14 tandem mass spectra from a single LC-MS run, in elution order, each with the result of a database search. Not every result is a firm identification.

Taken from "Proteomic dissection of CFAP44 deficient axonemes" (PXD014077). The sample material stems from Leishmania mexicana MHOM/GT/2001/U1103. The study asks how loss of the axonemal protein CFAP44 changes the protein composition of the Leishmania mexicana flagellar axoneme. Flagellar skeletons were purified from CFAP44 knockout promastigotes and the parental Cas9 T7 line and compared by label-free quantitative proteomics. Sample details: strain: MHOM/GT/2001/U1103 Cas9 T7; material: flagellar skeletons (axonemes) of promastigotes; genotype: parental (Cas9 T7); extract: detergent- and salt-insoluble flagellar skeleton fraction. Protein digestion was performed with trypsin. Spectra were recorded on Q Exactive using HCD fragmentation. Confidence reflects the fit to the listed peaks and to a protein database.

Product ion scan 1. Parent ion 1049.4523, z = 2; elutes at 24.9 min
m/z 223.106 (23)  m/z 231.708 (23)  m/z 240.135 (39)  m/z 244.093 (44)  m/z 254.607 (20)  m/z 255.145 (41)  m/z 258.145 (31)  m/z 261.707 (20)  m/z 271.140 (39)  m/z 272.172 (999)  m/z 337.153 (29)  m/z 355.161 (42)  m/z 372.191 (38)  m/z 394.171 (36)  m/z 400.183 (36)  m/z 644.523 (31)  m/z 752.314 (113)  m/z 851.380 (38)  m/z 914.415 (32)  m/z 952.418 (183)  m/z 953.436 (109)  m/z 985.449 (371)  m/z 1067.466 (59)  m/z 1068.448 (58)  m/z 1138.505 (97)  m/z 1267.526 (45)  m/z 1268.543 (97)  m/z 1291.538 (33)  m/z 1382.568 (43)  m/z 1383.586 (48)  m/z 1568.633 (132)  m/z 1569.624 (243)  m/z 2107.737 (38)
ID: VGNEKGEDEADTVGC(+57.02)C(+57.02)SLR via the M+2 peak
Estimated probability: 0.99
Chemical formula: C81H134N26O35S2
Theoretical neutral mass: 2094.8946 Da
Explained intensity: 35%
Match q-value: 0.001
Protein: DNA topoisomerase I (LMXM_33_3440, E9B5D3)
Assignments:
1569.624 → y14 M+1
952.418 → y8
1568.633 → y14
752.314 → y6
1138.505 → y10
1067.466 → y9
1383.586 → b14-H2O
1267.526 → y11
1382.568 → y12
271.140 → b3
240.135 → internal TVG-H2O
851.380 → y7
400.183 → b4
258.145 → internal TVG

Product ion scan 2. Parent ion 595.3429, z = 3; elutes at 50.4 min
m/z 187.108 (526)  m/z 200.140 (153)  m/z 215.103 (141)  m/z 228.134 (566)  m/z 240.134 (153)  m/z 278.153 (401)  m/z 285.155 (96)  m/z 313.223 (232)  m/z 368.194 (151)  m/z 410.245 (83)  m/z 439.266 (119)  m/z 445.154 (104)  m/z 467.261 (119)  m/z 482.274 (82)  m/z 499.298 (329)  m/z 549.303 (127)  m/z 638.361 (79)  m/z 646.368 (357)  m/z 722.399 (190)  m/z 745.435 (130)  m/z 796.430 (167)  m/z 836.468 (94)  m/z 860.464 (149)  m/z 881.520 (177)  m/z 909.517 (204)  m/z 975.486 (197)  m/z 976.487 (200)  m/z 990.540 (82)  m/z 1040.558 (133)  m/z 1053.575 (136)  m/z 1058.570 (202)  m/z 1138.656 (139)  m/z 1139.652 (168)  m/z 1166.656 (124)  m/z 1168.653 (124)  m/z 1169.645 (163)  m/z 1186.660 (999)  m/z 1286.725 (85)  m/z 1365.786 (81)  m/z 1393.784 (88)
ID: IGGIGTVPVGRVETGIMK
Estimated probability: 0.90
Chemical formula: C78H138N22O23S
Theoretical neutral mass: 1783.0026 Da
Explained intensity: 42%
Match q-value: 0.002
Assignments:
1186.660 → y11
228.134 → b3
278.153 → y2
722.399 → y14²⁺
1169.645 → y11-NH3
200.140 → a3
549.303 → y5
1168.653 → y11-H2O
467.261 → y8²⁺
285.155 → internal GGIG
1393.784 → b15
990.540 → y9
1365.786 → a15
638.361 → internal PVGRVE

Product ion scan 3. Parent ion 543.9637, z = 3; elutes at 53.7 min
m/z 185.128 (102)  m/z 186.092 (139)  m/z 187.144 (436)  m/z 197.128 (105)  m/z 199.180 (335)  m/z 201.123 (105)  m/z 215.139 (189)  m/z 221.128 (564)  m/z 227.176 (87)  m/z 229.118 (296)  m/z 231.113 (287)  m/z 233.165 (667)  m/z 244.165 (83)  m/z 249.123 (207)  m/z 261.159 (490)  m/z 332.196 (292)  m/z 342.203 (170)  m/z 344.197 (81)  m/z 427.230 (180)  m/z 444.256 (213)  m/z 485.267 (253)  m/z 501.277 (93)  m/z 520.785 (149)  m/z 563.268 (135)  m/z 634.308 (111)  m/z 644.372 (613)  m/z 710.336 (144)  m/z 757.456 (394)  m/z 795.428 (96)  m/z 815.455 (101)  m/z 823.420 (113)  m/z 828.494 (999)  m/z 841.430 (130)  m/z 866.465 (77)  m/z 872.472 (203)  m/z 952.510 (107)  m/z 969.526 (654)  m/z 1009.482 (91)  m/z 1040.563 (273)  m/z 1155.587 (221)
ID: FTIIDAPGHRDFIK
Estimated probability: 0.90
Chemical formula: C76H116N20O20
Theoretical neutral mass: 1628.8675 Da
Explained intensity: 34%
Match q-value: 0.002
Assignments:
969.526 → y8
221.128 → a2
231.113 → b2-H2O
1040.563 → y9
485.267 → y8²⁺
1155.587 → y10
249.123 → b2
872.472 → y7
342.203 → internal IID
520.785 → y9²⁺
710.336 → internal PGHRDF
563.268 → internal PGHRD
815.455 → y6
344.197 → b3-H2O

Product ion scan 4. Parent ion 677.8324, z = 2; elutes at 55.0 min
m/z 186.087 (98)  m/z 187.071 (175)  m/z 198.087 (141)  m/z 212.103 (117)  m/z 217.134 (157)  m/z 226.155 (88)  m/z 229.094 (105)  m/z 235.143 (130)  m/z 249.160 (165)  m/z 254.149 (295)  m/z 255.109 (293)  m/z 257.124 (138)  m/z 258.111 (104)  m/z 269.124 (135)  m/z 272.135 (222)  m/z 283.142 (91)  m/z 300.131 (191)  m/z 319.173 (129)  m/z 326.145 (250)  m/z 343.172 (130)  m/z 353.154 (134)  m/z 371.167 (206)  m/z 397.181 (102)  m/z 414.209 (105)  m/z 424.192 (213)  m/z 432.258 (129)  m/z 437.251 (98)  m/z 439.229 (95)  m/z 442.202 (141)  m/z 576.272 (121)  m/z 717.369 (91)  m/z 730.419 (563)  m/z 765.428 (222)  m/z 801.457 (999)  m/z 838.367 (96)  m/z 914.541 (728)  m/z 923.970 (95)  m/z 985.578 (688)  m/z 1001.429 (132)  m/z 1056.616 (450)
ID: QTLM(+15.99)FSATWPR via the M+1 peak
Estimated probability: 0.50
Assignments:
212.103 → b2-H2O
717.369 → y6

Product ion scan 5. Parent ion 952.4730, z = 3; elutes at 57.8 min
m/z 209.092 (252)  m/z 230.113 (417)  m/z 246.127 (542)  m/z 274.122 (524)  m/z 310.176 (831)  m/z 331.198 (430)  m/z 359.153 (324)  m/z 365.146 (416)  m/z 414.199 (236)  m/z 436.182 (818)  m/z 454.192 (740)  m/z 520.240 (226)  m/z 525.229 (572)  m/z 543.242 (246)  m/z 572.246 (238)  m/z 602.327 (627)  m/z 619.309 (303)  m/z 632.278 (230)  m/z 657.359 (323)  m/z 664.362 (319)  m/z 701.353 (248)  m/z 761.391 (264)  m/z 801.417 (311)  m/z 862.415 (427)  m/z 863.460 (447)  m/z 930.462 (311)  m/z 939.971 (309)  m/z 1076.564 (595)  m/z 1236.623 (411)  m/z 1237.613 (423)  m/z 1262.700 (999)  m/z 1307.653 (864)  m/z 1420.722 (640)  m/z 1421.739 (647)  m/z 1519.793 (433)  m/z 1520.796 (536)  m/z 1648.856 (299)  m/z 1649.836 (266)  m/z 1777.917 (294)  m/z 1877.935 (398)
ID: IGMGSGSIC(+57.02)ITQEVLAC(+57.02)GRPQGTAVYK via the M+2 peak
Estimated probability: 0.65
Close rivals: IGMGSGSIC(+57.02)ITQ(+0.98)EVLAC(+57.02)GRPQGTAVYK via the M+1 peak, probability 0.25
The extra dalton could be deamidation or an isotope peak.
Protein: Inosine-5'-monophosphate dehydrogenase (LMXM_19_1560, E9ASA9)
Assignments, assuming the first:
1307.653 → y12
310.176 → y2
1420.722 → y13
1076.564 → y10
1520.796 → y14 M+1
863.460 → y8
1519.793 → y14
230.113 → internal GTA
1236.623 → y11
1877.935 → y17
359.153 → internal TQE
930.462 → y17-H2O²⁺
1648.856 → y15
572.246 → b7-H2O

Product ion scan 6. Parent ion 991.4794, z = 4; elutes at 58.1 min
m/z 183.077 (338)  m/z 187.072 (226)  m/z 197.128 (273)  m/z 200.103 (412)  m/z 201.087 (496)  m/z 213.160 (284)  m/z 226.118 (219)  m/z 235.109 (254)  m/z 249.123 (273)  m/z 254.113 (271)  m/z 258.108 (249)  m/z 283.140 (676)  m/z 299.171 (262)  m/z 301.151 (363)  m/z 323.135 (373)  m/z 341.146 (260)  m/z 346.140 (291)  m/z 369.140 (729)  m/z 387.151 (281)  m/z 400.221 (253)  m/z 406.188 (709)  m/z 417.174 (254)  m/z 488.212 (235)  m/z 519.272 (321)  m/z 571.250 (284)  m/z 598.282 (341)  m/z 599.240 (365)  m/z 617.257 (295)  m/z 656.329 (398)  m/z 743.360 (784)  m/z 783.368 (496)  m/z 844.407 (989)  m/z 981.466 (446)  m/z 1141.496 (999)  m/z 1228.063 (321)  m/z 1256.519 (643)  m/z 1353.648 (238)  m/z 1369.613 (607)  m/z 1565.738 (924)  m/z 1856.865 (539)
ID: EAADFTAQVIVLNHPGQISN(+0.98)GYAPVLDC(+57.02)HTSHIAC(+57.02)R
Estimated probability: 0.65
Close rivals: EAADFTAQVIVLN(+0.98)HPGQISNGYAPVLDC(+57.02)HTSHIAC(+57.02)R, probability 0.15; EAADFTAQVIVLNHPGQISNGYAPVLDC(+57.02)HTSHIAC(+57.02)R via the M+1 peak, probability 0.05
The extra dalton could be deamidation or an isotope peak.
Assignments, assuming the first:
1141.496 → y9
844.407 → y7
1565.738 → y13
743.360 → y6
369.140 → b4-H2O
406.188 → y3
283.140 → internal PGQ
1256.519 → y10
1369.613 → y11
1856.865 → y16
783.368 → y13²⁺
201.087 → b2
981.466 → y8
200.103 → internal AQ
656.329 → y5
301.151 → internal TAQ
598.282 → internal PGQISN(+0.98)
183.077 → b2-H2O
519.272 → y4
617.257 → b6-H2O
213.160 → internal VI
571.250 → y9²⁺
387.151 → b4
197.128 → internal PV
249.123 → internal FT
254.113 → b3-H2O
299.171 → internal AQV
235.109 → internal YA
400.221 → internal TAQV
258.108 → internal AAD
187.072 → internal AD

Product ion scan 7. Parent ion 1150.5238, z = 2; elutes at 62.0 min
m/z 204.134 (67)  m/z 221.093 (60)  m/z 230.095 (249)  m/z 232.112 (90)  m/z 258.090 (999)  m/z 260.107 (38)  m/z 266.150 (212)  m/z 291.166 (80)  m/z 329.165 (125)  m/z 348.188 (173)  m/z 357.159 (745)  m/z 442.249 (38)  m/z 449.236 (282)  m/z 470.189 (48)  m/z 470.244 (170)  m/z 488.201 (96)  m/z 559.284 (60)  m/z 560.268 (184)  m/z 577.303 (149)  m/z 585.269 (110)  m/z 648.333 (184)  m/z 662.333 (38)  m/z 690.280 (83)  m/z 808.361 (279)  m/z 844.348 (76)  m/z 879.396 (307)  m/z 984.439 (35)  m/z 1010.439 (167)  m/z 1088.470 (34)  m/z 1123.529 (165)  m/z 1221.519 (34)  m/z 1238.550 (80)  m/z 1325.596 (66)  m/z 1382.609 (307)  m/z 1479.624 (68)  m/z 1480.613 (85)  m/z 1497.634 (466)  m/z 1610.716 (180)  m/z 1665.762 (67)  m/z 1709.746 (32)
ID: YGIPC(+57.02)VLN(+0.98)GSDLMAC(+57.02)AQTGSGK
Estimated probability: 0.90
Chemical formula: C95H154N26O34S3
Theoretical neutral mass: 2299.0283 Da
Explained intensity: 87%
Protein: Probable eukaryotic initiation factor 4A (LMXM_31_0400, E9B2G1)
Assignments:
258.090 → internal PC(+57.02)
357.159 → internal PC(+57.02)V
1497.634 → y15
879.396 → y9
1382.609 → y14
449.236 → y5
808.361 → y8
230.095 → internal PC(+57.02)-CO
560.268 → y6-NH3
648.333 → y7
1610.716 → y16
348.188 → y4
470.244 → internal IPC(+57.02)V
1010.439 → y10
1123.529 → y11
577.303 → y6
585.269 → internal PC(+57.02)VLN(+0.98)
232.112 → internal C(+57.02)V-CO
1480.613 → y15-NH3
291.166 → y3
1238.550 → y12
1479.624 → y15-H2O
204.134 → y2
1325.596 → y13
559.284 → y6-H2O
221.093 → b2
260.107 → internal C(+57.02)V
1221.519 → y12-NH3

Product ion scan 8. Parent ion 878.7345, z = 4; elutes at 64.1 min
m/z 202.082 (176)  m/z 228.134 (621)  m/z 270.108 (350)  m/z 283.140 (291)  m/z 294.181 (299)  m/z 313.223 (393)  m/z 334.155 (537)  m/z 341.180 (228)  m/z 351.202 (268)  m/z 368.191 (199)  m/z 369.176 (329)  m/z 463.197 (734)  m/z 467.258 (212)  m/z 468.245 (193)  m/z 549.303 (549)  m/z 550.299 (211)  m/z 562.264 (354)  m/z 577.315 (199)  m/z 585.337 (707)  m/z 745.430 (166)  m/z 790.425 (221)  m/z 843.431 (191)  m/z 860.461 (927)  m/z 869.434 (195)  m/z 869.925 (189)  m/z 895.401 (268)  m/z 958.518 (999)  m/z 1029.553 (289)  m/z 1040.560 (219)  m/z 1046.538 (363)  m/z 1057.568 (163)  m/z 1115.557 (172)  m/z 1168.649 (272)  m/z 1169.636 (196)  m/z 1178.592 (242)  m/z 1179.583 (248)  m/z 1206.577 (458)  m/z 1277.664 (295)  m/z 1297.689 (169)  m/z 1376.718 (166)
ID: IGGIGTVPVGRVETGIMKPGDVVTFAPANVTTEVK via the M+2 peak
Estimated probability: 0.60
Assignments:
958.518 → y9
228.134 → b3
270.108 → internal PGD
369.176 → internal PGDV
1277.664 → y12
283.140 → internal PAN
1029.553 → y10
790.425 → y7
577.315 → y5
468.245 → internal PGDVV
1376.718 → y13

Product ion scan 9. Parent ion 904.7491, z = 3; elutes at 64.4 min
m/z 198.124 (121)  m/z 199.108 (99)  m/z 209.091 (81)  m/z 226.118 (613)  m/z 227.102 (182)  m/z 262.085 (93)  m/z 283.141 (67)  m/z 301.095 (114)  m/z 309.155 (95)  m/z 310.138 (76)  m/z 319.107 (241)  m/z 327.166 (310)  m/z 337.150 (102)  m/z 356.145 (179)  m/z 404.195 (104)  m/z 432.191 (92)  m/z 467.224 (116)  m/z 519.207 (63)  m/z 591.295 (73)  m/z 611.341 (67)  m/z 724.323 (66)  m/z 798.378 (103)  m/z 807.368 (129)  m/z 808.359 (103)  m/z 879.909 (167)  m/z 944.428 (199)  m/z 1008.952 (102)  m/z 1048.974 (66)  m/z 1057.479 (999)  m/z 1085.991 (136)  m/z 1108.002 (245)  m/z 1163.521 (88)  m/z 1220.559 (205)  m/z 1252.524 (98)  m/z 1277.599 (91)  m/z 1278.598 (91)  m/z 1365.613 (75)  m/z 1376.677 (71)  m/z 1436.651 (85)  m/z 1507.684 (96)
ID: none found

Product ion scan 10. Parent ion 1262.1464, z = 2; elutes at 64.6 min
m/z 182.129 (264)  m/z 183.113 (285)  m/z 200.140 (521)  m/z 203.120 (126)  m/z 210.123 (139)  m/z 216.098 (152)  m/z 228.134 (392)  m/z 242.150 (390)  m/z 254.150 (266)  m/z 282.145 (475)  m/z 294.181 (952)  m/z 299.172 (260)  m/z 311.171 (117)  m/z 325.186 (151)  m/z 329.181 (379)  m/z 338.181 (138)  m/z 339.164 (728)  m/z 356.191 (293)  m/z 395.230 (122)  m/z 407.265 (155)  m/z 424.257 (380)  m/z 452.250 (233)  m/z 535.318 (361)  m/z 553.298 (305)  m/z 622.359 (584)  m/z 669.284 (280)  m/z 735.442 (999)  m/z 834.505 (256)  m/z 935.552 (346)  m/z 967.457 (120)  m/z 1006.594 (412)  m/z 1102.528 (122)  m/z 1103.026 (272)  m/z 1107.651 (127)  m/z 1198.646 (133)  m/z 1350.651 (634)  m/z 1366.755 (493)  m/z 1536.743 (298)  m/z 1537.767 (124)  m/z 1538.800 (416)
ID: QVAGLTNDNAGDGTTTATVLSGAIFK via the M+1 peak
Estimated probability: 0.95
Chemical formula: C107H176N30O40
Theoretical neutral mass: 2521.2660 Da
Explained intensity: 74%
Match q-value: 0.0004
Protein: Chaperonin HSP60, mitochondrial,putative (LMXM_31_1850, E9B2W2)
Assignments:
735.442 → y7
294.181 → y2
339.164 → b4-NH3
622.359 → y6
200.140 → a2
1366.755 → y14
282.145 → b3-NH3
1538.800 → y16
1006.594 → y10
228.134 → b2
242.150 → internal AGL
329.181 → internal LTN
535.318 → y5
935.552 → y9
553.298 → b6-NH3
356.191 → b4
299.172 → b3
834.505 → y8
452.250 → b5-NH3
407.265 → y3
216.098 → internal TN
210.123 → b2-H2O
338.181 → b4-H2O
1107.651 → y11
967.457 → b10-NH3
311.171 → internal LTN-H2O

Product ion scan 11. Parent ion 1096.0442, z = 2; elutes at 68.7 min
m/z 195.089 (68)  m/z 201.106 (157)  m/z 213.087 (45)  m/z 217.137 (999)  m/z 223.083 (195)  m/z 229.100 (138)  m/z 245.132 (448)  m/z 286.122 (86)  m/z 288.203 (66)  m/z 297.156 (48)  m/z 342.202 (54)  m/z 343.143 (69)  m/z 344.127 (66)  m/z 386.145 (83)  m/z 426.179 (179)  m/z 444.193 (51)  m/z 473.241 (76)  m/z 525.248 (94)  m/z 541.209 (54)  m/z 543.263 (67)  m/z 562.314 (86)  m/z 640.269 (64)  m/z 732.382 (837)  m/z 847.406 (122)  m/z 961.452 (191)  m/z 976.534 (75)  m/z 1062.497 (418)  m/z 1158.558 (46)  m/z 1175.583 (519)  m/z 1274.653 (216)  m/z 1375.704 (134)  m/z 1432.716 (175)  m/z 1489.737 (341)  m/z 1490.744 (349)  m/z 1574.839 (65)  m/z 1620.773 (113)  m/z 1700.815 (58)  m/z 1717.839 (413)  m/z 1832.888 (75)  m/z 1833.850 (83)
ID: MIIDPMGGTVLTNDGNC(+57.02)ILR via the M+1 peak
Estimated probability: 0.99
Chemical formula: C91H156N26O30S3
Theoretical neutral mass: 2189.0643 Da
Explained intensity: 84%
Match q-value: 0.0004
Protein: T-complex protein 1 subunit gamma (LMXM_23_1220, E9AWE0)
Assignments:
217.137 → a2
732.382 → y6
1175.583 → y10
245.132 → b2
1062.497 → y9
1717.839 → y16
1490.744 → y14 M+1
1489.737 → y14
1274.653 → y11
961.452 → y8
1432.716 → y13
201.106 → internal PM-CO
229.100 → internal PM
1375.704 → y12
847.406 → y7
1620.773 → y15
286.122 → internal PMG
473.241 → b4
343.143 → internal PMGG
543.263 → internal PMGGTV
288.203 → y2
344.127 → internal DPM
1700.815 → y16-NH3
342.202 → internal IID
444.193 → internal PMGGT
1158.558 → y10-NH3
213.087 → internal DP

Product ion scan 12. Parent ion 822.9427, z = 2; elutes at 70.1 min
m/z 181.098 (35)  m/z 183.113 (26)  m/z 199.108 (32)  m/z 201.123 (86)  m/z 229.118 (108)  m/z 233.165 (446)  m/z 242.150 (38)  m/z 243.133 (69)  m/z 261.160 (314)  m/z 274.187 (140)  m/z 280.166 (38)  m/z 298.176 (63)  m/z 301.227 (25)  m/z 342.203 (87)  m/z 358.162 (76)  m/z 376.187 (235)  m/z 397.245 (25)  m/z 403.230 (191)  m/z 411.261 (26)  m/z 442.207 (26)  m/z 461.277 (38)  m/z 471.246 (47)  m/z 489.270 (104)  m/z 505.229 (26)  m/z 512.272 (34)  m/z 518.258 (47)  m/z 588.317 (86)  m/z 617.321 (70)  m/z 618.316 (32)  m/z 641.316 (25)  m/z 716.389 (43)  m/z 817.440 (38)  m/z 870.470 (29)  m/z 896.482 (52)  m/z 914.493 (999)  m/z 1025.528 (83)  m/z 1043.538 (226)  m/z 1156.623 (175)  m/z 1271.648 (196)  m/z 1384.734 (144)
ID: IFLDLEPTVVDEVR
Estimated probability: 0.99
Chemical formula: C75H121N17O24
Theoretical neutral mass: 1643.8770 Da
Explained intensity: 94%
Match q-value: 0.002
Assignments:
914.493 → y8
233.165 → a2
261.160 → b2
376.187 → internal FLD
1043.538 → y9
1271.648 → y11
403.230 → y3
1156.623 → y10
1384.734 → y12
274.187 → y2
229.118 → internal LD
489.270 → b4
342.203 → internal LDL
201.123 → internal TV
1025.528 → y9-H2O
358.162 → internal DLE
617.321 → y5
243.133 → internal LE
298.176 → internal PTV
896.482 → y8-H2O
518.258 → y4
471.246 → internal LDLE
716.389 → y6
280.166 → internal PTV-H2O
817.440 → y7
461.277 → a4
181.098 → internal PT-H2O
512.272 → internal PTVVD
199.108 → internal PT
183.113 → internal TV-H2O
641.316 → internal PTVVDE
397.245 → internal PTVV

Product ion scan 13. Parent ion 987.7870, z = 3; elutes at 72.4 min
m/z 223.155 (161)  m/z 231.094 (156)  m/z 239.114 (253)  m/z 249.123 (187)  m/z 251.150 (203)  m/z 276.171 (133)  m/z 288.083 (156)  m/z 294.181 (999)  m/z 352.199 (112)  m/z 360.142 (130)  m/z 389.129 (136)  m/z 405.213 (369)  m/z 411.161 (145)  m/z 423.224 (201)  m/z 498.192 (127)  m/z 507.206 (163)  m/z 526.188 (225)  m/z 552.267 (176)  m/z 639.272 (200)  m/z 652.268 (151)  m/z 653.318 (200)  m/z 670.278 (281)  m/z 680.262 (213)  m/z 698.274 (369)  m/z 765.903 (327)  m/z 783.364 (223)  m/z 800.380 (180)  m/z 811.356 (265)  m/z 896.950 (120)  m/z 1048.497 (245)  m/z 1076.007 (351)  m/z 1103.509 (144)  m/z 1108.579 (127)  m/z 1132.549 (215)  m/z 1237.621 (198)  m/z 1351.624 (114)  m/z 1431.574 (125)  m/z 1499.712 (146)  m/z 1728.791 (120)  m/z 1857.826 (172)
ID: ATN(+0.98)GDTHLGGEDFDNRLVTFFTEEFK
Estimated probability: 0.80
Assignments:
294.181 → y2
405.213 → y3-H2O
698.274 → b7
1076.007 → y18²⁺
765.903 → y12²⁺
670.278 → a7
811.356 → b8
239.114 → internal TH
1048.497 → y8
783.364 → y6-NH3
1132.549 → y19²⁺
680.262 → b7-H2O
251.150 → internal HL
423.224 → y3
653.318 → y5
249.123 → internal TF
800.380 → y6
552.267 → y4
507.206 → internal FTEE
223.155 → internal HL-CO
288.083 → internal N(+0.98)GD
411.161 → internal GDTH
389.129 → internal TN(+0.98)GD
276.171 → y2-H2O
360.142 → internal TEE
1431.574 → b14
896.950 → y14²⁺
352.199 → internal THL

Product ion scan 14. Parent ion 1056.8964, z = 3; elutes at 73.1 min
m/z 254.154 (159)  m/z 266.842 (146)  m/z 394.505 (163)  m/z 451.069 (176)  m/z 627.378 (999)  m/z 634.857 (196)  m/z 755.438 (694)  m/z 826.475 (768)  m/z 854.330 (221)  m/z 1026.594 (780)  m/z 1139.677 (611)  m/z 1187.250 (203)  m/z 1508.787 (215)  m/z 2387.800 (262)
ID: AQDEEVGDGTTSVIILTGEILSLAQPLLER via the M+1 peak
Estimated probability: 0.60
Assignments:
627.378 → y5
1026.594 → y9
826.475 → y7
755.438 → y6
1139.677 → y10